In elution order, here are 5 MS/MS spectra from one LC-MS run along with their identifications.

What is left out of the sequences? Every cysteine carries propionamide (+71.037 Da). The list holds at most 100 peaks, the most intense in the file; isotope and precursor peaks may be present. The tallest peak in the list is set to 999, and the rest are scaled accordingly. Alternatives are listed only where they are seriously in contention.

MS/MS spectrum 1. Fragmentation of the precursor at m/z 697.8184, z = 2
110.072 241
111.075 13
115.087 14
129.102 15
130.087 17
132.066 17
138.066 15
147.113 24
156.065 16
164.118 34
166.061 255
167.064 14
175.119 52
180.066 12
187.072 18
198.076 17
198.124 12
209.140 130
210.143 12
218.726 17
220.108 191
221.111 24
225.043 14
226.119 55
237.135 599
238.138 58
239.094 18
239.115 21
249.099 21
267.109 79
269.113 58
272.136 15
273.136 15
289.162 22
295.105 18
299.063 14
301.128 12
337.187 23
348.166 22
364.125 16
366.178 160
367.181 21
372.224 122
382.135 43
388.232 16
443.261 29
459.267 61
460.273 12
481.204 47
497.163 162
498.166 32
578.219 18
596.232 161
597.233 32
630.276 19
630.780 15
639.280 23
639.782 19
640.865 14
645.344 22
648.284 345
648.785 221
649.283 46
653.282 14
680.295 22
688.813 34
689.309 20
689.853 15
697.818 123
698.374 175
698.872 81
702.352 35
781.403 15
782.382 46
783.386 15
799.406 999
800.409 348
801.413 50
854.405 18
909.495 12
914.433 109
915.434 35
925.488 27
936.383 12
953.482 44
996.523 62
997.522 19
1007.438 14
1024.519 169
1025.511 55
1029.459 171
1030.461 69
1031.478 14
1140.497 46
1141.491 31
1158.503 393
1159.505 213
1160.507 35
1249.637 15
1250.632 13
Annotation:
imm. H: 110.072
imm. H isotope: 111.075
y1: 175.119
a2: 209.140
a2 isotope: 210.143
b2: 237.135
b2 isotope: 238.138
internal HE-28: 239.115
internal HE-18: 249.099
internal HE: 267.109
y2-17: 272.136
y2: 289.162
b3-18: 348.166
internal HED-18: 364.125
b3: 366.178
b3 isotope: 367.181
internal HED: 382.135
y3: 388.232
y4: 459.267
y4 isotope: 460.273
b4: 481.204
internal HEDD: 497.163
internal HEDD isotope: 498.166
b5-18: 578.219
b5: 596.232
b5 isotope: 597.233
y12-18(2+): 639.280
y12-18(2+) isotope: 639.782
y12(2+): 648.284
y12(2+) isotope: 648.785
y12(2+) 2nd isotope: 649.283
p-18(2+): 688.813
p-18(2+) isotope: 689.309
p(2+): 697.818
y7: 702.352
y8-18: 781.403
y8-17: 782.382
y8-17 isotope: 783.386
y8: 799.406
y8 isotope: 800.409
y8 2nd isotope: 801.413
y9: 914.433
y9 isotope: 915.434
y10: 1029.459
y10 isotope: 1030.461
y11-18: 1140.497
y11-18 isotope: 1141.491
y11: 1158.503
y11 isotope: 1159.505
y11 2nd isotope: 1160.507
Possible sequences:
1. VHEDDPGGEAVNR (prob. 0.99)
Modifications: none
Calculated mass: 1393.6222 Da
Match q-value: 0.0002
Likely interfering peptide: DAATGRPNAVAPQK [z=2] - y1 147.113, b2 187.072, y3 372.224, y4 443.261, b10 953.482, b11 1024.519, b13 1249.637

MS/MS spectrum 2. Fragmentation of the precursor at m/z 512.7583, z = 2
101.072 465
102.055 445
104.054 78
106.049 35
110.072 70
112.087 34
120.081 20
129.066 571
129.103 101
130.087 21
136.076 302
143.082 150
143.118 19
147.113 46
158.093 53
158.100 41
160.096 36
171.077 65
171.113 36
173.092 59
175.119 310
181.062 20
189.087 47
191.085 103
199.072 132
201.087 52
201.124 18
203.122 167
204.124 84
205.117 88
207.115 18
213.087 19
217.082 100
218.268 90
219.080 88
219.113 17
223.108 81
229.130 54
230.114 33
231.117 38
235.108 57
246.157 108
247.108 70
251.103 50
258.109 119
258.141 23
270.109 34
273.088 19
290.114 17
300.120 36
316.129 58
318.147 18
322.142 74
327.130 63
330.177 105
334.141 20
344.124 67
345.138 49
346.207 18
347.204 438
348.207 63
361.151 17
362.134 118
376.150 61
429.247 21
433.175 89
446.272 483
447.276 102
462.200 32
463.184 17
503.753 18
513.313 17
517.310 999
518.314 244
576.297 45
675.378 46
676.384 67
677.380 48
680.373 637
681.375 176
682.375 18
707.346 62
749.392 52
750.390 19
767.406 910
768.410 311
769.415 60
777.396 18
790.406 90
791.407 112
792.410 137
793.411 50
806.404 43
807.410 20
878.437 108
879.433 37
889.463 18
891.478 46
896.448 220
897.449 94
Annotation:
a2: 101.072
imm. E: 102.055
imm. R-17: 112.087
b2: 129.066
imm. Y: 136.076
internal AV-28: 143.118
y1-17: 158.093
internal AV: 171.113
internal TA: 173.092
y1: 175.119
internal ES-28: 189.087
internal ES-18: 199.072
internal AE: 201.087
internal VT: 201.124
internal YA-28: 207.115
internal ES: 217.082
internal SY-28: 223.108
y2-17: 229.130
a3: 230.114
internal YA: 235.108
y2: 246.157
internal SY: 251.103
b3: 258.109
internal SYA: 322.142
b4-18: 327.130
y3-17: 330.177
b4: 345.138
y3: 347.204
y3 isotope: 348.207
y4-17: 429.247
y4: 446.272
y4 isotope: 447.276
p-18(2+): 503.753
y5: 517.310
y5 isotope: 518.314
y6: 680.373
y6 isotope: 681.375
y6 2nd isotope: 682.375
y7-18: 749.392
y7-18 isotope: 750.390
y7: 767.406
y7 isotope: 768.410
y7 2nd isotope: 769.415
y8-18: 878.437
y8-18 isotope: 879.433
y8: 896.448
y8 isotope: 897.449
Possible sequences:
1. GAESYAVTAR (prob. 0.99)
Modifications: none
Calculated mass: 1023.4985 Da
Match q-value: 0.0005
Likely interfering peptide: SMVMTEAQK [z=2] - y1 147.113, b2 219.080, b3 318.147, y3 346.207, y5 576.297, y7 806.404

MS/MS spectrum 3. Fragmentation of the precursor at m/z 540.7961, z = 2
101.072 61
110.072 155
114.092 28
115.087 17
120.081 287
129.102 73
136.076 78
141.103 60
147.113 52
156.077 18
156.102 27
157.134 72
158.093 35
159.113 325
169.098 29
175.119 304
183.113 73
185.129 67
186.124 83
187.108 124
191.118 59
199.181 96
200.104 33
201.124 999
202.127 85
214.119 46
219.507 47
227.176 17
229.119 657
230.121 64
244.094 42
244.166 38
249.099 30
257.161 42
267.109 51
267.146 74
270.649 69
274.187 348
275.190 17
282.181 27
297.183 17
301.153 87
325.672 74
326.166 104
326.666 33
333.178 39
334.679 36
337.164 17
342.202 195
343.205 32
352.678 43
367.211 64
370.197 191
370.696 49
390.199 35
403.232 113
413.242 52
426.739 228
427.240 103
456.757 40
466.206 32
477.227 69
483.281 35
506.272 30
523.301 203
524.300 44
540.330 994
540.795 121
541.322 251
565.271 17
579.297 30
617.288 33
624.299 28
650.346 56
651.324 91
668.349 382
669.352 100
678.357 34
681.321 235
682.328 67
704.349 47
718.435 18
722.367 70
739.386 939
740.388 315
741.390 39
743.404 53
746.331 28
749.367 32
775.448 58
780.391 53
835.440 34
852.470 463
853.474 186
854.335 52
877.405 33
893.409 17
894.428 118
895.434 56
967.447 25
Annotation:
imm. Q: 101.072
imm. H: 110.072
internal LA-28: 157.134
y1-17: 158.093
y1: 175.119
internal LA: 185.129
internal LL-28: 199.181
internal AQ: 200.104
a2: 201.124
a2 isotope: 202.127
internal LL: 227.176
b2: 229.119
b2 isotope: 230.121
internal HE-18: 249.099
y2-17: 257.161
internal HE: 267.109
y4(2+): 270.649
y2: 274.187
y2 isotope: 275.190
y5-18(2+): 325.672
y5-17(2+): 326.166
y5-17(2+) isotope: 326.666
y5(2+): 334.679
internal AQH: 337.164
b3: 342.202
b3 isotope: 343.205
y6(2+): 370.197
y6(2+) isotope: 370.696
y3: 403.232
b4: 413.242
y7(2+): 426.739
y7(2+) isotope: 427.240
internal AQHE: 466.206
y8(2+): 483.281
p(2+): 540.795
y5-17: 651.324
y5: 668.349
y5 isotope: 669.352
b6: 678.357
y6: 739.386
y6 isotope: 740.388
y6 2nd isotope: 741.390
y7-17: 835.440
y7: 852.470
y7 isotope: 853.474
Possible sequences:
1. DLLAQHEVR (prob. 0.99)
Modifications: none
Calculated mass: 1079.5724 Da
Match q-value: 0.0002

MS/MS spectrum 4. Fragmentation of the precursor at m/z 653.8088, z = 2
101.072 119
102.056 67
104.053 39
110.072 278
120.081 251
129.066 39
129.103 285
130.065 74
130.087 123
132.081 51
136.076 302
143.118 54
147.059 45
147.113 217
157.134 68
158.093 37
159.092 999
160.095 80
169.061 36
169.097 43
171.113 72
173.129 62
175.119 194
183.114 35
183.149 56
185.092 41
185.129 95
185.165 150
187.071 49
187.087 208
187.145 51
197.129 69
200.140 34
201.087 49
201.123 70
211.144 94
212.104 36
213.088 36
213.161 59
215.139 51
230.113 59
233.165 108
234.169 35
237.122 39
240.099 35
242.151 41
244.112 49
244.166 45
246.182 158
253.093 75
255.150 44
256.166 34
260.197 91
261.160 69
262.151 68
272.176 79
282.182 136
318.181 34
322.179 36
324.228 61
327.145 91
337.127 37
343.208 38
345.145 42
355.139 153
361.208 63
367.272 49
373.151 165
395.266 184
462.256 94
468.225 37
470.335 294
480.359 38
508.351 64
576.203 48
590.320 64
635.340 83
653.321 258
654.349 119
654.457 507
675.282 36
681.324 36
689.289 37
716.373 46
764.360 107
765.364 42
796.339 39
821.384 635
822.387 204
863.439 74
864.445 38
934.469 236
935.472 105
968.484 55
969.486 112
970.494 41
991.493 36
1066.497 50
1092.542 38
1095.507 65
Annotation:
imm. Q: 101.072
a1: 102.056
y1-18: 129.103
y1-17: 130.087
y1: 147.113
imm. W: 159.092
imm. W isotope: 160.095
b2-18: 169.061
b2: 187.071
y2: 246.182
b3-18: 355.139
y3: 361.208
b3: 373.151
y4: 462.256
b4-18: 468.225
y5: 590.320
y6: 764.360
y6 isotope: 765.364
y7: 821.384
y7 isotope: 822.387
y8: 934.469
y8 isotope: 935.472
Possible sequences:
1. EGWLGCQTDVK (prob. 0.99)
Modifications: only the fixed ones
Calculated mass: 1305.6023 Da
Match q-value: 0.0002

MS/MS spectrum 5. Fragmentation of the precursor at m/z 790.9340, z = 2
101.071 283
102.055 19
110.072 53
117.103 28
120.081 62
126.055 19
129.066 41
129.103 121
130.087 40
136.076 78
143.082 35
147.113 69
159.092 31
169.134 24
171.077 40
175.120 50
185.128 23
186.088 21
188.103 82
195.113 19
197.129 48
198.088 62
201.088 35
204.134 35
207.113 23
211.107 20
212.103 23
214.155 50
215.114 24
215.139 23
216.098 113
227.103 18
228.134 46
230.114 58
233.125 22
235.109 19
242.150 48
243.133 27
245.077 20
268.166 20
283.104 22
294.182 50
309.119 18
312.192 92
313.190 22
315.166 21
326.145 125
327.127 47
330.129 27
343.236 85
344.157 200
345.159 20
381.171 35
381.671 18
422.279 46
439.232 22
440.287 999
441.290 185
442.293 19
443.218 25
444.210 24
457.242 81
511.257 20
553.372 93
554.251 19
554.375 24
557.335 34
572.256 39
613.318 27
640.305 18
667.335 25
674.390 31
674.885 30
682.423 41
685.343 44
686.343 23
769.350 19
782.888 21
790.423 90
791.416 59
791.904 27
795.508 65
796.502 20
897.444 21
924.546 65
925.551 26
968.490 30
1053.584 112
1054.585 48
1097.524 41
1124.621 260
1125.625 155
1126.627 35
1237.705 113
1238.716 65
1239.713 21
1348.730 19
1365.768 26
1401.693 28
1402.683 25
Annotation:
imm. Q: 101.071
imm. E: 102.055
y1-18: 129.103
y1-17: 130.087
y1: 147.113
internal PV-28: 169.134
internal IA: 185.128
a2: 188.103
internal PP: 195.113
internal PV: 197.129
b2-18: 198.088
internal AE: 201.088
internal TQ-18: 212.103
internal QI-28: 214.155
internal EL-28: 215.139
b2: 216.098
internal TQ: 230.114
internal QI: 242.150
internal EL: 243.133
internal PPV: 294.182
internal QIA: 313.190
b3-18: 326.145
b3-17: 327.127
internal AEE: 330.129
y3: 343.236
b3: 344.157
b3 isotope: 345.159
y4-18: 422.279
b4-18: 439.232
y4: 440.287
y4 isotope: 441.290
y4 2nd isotope: 442.293
internal IAEE: 443.218
b4: 457.242
b5-17: 511.257
y5: 553.372
y5 isotope: 554.375
y7: 795.508
y8: 924.546
y8 isotope: 925.551
y9: 1053.584
y9 isotope: 1054.585
y10: 1124.621
y10 isotope: 1125.625
y10 2nd isotope: 1126.627
y11: 1237.705
y11 isotope: 1238.716
y11 2nd isotope: 1239.713
y12-17: 1348.730
y12: 1365.768
Possible sequences:
1. NTQIAEELELPPVK (prob. 0.99)
Modifications: none
Calculated mass: 1579.8457 Da
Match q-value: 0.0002

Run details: Protease used: trypsin. Instrument = Q Exactive.